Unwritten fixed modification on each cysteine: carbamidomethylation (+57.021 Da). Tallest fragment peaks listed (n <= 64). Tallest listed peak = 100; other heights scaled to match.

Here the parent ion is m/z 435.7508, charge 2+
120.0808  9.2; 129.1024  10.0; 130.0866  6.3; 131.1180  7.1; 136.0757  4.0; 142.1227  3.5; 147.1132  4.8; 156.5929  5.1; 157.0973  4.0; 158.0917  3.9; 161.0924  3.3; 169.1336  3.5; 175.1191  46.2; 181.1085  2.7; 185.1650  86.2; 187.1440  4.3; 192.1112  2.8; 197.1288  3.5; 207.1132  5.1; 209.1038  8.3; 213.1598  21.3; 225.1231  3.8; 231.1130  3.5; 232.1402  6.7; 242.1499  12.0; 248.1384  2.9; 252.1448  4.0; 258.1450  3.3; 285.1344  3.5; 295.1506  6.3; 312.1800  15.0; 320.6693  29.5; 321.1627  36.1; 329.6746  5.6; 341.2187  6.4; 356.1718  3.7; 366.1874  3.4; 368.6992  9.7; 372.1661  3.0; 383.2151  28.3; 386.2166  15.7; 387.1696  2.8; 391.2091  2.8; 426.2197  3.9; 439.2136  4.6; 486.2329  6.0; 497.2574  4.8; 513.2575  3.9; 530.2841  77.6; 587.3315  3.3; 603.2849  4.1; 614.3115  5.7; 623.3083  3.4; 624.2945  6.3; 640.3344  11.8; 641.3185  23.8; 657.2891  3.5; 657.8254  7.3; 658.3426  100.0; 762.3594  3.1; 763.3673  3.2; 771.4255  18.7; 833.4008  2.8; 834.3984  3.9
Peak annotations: [(120.08, "imm. F"), (158.09, "y1-NH3"), (175.12, "y1"), (181.11, "internal AH-CO"), (185.17, "a2"), (209.10, "internal AH"), (213.16, "b2"), (242.15, "internal LQ"), (295.15, "y2-NH3"), (312.18, "y2"), (321.16, "y5-NH3 2+"), (329.67, "y5 2+"), (341.22, "b3"), (356.17, "internal FAH"), (366.19, "y3-NH3"), (383.22, "y3"), (386.22, "y6 2+"), (513.26, "y4-NH3"), (530.28, "y4"), (641.32, "y5-NH3"), (658.34, "y5"), (771.43, "y6")]
Top hit: VLQFAHR (99%)
Modified residues: none
Elemental formula: C40H63N13O9
Intensity explained: 71%
Bond coverage: 6 of 6
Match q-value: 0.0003
From protein: Galectin (GRIFIN, E1BEM8)
Residues: 103-109
Taxon: Bos taurus
Measured neutral mass: 869.487 Da
Stretches of unproven order: none

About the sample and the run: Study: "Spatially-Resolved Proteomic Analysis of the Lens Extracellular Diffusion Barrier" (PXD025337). The biological source of the sample is Bos taurus. Recorded for this sample: material: lens cortex (laser capture microdissected). Digest: trypsin. Recorded with HCD fragmentation (instrument: Q Exactive Plus).